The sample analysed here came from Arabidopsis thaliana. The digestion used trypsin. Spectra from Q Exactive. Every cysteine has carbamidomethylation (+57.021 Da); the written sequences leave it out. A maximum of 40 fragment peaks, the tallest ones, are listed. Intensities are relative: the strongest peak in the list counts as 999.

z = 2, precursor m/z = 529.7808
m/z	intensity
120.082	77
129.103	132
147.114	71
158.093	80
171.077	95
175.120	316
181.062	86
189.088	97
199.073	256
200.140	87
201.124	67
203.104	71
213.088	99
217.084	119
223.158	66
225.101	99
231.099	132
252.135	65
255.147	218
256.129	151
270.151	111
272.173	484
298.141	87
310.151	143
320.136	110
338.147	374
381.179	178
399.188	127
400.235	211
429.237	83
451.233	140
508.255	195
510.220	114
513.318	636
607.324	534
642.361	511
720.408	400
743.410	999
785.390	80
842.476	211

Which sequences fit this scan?
ESVTELQPR (0.99)

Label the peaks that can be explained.
158.093  y1-NH3
175.120  y1
189.088  a2
199.073  b2-H2O
201.124  internal-VT
203.104  internal-TE-CO
213.088  internal-TE-H2O
217.084  b2
231.099  internal-TE
255.147  y2-NH3
272.173  y2
298.141  b3-H2O
399.188  b4-H2O
400.235  y3
513.318  y4
642.361  y5
743.410  y6
842.476  y7